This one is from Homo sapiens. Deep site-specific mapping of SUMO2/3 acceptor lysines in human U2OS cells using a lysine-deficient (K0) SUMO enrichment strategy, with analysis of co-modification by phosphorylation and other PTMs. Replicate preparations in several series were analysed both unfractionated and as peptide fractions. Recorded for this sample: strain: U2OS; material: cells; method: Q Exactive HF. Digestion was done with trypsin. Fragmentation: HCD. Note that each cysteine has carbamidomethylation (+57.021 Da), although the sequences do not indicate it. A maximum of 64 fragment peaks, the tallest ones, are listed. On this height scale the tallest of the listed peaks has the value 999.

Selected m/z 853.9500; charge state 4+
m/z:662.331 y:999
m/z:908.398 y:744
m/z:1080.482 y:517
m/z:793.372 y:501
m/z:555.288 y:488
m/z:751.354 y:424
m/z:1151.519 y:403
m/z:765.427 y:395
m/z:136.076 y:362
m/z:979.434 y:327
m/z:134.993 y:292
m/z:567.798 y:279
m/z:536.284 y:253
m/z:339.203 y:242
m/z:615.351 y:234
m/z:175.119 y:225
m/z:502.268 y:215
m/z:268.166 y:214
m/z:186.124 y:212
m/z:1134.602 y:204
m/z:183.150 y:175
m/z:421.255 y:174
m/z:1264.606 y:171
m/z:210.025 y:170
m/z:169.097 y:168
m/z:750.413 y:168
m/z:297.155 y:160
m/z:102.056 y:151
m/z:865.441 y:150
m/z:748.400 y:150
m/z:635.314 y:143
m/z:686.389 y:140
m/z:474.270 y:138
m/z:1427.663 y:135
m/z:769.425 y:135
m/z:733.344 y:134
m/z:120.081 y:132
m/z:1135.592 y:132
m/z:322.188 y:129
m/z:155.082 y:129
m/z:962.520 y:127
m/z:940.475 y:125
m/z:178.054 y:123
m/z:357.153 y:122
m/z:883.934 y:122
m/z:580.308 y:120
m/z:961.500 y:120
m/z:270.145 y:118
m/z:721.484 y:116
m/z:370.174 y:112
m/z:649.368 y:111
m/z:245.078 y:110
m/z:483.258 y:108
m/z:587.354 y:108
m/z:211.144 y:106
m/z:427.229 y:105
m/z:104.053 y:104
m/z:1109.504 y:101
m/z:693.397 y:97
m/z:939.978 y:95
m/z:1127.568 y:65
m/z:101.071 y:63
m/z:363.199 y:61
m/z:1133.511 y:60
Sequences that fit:
1. VVNNQPLPSNALSTVLPGLAYLATADMPAMSTR, high
PTMs: none
Formula: C149H246N40O47S2
Monoisotopic mass: 3411.7530 Da
Error: +5.2 ppm
Share of listed intensity explained: 64%
Bonds covered: 15 of 32
From protein: Sarcoma antigen 1 (SAGE1, Q9NXZ1)
Taxon: Homo sapiens
Observed mass: 3411.771 Da
Labelled peaks: 175.119 y1 +R, 363.199 y3 +ST, 662.331 y6 +PAM, 793.372 y7 +M, 908.398 y8 +D, 979.434 y9 +A, 1080.482 y10 +T, 1151.519 y11 +A, 1264.606 y12 +L, 1427.663 y13 +Y, 939.978 y18++, 427.229 b4, 555.288 b5 +Q, 765.427 b7 +PL, 1134.602 b11, 1133.511 y11-H2O, 635.314 b6-NH3, 748.400 b7-NH3, 155.082 int. PG, 169.097 int. PA, 183.150 int. PL-CO, 211.144 int. PL, 268.166 int. LPG, 339.203 int. QPL, 357.153 int. NNQ, 370.174 int. PSNA, 483.258 int. PSNAL, 502.268 int. PGLAY, 580.308 int. PLPSNA, 615.351 int. PGLAYL, 101.071 Imm-Q, 104.053 Imm-M, 136.076 Imm-Y, 940.475 y18++ M+1